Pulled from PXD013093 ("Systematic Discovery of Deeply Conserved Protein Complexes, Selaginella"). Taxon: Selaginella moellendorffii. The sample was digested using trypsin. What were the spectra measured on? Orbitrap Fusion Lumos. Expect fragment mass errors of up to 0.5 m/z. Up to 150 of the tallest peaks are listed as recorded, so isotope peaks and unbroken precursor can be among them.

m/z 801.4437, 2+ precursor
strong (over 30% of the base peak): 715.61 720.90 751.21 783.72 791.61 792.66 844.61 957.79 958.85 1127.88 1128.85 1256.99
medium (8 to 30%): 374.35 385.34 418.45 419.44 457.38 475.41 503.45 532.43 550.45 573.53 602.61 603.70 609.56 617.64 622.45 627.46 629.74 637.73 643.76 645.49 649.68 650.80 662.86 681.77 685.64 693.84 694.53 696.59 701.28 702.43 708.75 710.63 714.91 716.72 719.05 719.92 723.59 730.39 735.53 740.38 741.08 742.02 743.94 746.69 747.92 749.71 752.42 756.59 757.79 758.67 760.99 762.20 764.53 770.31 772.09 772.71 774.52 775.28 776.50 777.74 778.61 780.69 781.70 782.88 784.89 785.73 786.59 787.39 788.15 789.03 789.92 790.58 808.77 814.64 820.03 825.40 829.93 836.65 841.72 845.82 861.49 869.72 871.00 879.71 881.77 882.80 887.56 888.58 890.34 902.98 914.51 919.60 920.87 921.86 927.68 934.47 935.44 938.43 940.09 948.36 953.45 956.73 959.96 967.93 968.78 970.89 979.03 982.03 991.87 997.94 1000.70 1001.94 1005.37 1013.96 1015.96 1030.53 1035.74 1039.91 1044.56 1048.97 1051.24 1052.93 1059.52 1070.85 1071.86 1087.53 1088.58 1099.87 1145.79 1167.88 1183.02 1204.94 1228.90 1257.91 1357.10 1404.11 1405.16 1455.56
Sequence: TPFEGLLELVEGAVK
ID confidence: 0.99
Formula: C74H120N16O23
Monoisotopic mass: 1600.8712 Da
Error: +1.0 ppm
Bond coverage: 10 of 14
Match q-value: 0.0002
Identified fragments:
374.35	y4
457.38	b4-H2O
475.41	b4
503.45	y5
532.43	b5
602.61	y6
603.70	y6 isotope
627.46	b6-H2O
645.49	b6
715.61	y7
716.72	y7 isotope
751.21	y14 2+
758.67	b7
792.66	precursor-H2O 2+
844.61	y8
887.56	b8
888.58	b8 isotope
957.79	y9
958.85	y9 isotope
1000.70	b9
1070.85	y10
1071.86	y10 isotope
1099.87	b10
1127.88	y11
1128.85	y11 isotope
1228.90	b11
1256.99	y12
1257.91	y12 isotope